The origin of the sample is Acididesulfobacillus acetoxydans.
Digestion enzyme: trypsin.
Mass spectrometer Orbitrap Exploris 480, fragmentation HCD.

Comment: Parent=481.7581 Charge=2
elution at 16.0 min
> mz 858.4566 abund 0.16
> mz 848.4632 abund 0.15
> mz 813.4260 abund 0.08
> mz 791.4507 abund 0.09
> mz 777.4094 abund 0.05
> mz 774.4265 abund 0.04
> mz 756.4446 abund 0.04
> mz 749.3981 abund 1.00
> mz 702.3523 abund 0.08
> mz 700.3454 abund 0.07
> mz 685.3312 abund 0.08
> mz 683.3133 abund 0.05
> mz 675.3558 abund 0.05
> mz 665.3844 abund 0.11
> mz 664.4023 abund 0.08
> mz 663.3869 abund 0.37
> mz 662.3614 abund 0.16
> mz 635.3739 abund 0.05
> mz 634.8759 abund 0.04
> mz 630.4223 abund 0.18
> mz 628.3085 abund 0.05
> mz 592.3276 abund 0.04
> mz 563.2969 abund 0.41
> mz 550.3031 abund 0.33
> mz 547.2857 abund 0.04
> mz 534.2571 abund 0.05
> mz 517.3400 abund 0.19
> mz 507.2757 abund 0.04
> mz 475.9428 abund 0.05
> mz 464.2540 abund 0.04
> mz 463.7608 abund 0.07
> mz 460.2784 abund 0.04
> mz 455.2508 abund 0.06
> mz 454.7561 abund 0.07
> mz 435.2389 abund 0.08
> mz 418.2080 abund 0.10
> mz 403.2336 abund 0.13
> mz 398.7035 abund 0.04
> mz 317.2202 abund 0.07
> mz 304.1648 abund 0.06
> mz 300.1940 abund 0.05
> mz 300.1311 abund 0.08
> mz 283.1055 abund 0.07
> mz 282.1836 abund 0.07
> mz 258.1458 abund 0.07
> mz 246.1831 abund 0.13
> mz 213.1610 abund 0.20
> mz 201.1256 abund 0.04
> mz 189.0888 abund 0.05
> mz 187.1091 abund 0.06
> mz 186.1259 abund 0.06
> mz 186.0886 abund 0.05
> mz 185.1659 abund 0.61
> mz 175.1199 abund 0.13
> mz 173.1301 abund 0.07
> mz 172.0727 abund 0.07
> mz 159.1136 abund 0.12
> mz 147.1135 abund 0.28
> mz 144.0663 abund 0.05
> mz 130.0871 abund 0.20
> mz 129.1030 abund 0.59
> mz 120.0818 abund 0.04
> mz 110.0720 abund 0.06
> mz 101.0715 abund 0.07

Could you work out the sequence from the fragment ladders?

The precursor appears at m/z 481.7581 with charge 2+; its neutral mass is 961.502 Da.

y-ion series, C-terminus onward, starting at 19.018 (water plus a proton):
y1 175.1199: +156.1021 = R
y2 304.1648: +129.0449 = E
y3 403.2336: +99.0688 = V
y4 550.3031: +147.0695 = F
y5 663.3869: +113.0838 = L/I
y6 791.4507: +128.0638 = Q
y7 848.4632: +57.0125 = G
Spacing between the final y ion and MH+: 114.05 = N

Beginning at a proton (1.007), read the b ions from the N-terminus:
b2 172.0727: +171.0654 = a gap that may be G + N (this step gives no order)
b3 300.1311: +128.0584 = Q

Record: peptide NGQLFVER, matched; mass 961.498 Da, calculated. The mass differences alone cannot distinguish L from I.

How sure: 99%
Peaks accounted for: y5 at 663.3869; y4 at 550.3031; y7 at 848.4632; y3 at 403.2336; y1 at 175.1199; y6 at 791.4507; b3 at 300.1311; immonium Q at 101.0715; b3-NH3 at 283.1055; b2 at 172.0727; y2 at 304.1648; immonium F at 120.0818; y6-NH3 at 774.4265
Likely co-fragmented peptide: IDRENGKISLGLK [z=3] - y1 at 147.1135; y3 at 317.2202; y5 at 517.3400; b5 at 628.3085; y6 at 630.4223; b6 at 685.3312; b7 at 813.4260